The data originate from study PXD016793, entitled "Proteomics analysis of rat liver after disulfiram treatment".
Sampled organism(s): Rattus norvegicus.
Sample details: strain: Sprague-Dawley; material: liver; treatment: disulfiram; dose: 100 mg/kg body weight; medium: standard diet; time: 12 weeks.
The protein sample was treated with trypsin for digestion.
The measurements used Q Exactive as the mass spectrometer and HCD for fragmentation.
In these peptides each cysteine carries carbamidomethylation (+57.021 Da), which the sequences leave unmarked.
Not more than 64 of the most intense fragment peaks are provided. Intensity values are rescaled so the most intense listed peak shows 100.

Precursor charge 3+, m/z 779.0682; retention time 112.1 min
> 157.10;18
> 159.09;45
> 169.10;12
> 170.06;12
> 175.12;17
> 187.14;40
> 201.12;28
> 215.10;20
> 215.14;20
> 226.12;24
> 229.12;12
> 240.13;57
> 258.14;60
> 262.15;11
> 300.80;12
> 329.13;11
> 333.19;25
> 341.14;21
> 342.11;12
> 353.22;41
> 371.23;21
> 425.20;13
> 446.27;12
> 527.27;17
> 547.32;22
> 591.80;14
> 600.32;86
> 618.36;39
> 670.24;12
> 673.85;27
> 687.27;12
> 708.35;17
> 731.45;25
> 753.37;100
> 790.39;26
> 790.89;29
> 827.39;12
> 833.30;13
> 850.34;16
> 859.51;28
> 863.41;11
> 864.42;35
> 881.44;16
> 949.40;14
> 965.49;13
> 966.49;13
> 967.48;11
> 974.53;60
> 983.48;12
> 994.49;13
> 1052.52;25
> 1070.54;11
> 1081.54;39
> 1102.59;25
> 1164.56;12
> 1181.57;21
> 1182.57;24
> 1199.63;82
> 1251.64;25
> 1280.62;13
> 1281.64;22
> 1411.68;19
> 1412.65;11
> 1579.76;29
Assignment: GVTILSGQPACGLSLQPEGHWK (prob. 99%)
Molecular formula: C103H163N29O31S
Calculated monoisotopic mass: 2334.1791 Da
Mass error: +1.6 ppm
Protein match: Amine oxidase (Ppox, D3ZVN7)
Taxon: Rattus norvegicus
Observed mass: 2334.183 Da
Matched peaks: {"b2": 157.10, "imm W": 159.09, "b3-H2O": 240.13, "b3": 258.14, "PAC internal": 329.13, "y2": 333.19, "b4-H2O": 353.22, "b4": 371.23, "y4": 527.27, "y6": 753.37, "y14²⁺": 790.39, "y14²⁺ M+1": 790.89, "y7-H2O": 863.41, "y7": 881.44, "y8": 994.49, "y9": 1081.54, "y11": 1251.64, "y12": 1411.68, "y14": 1579.76}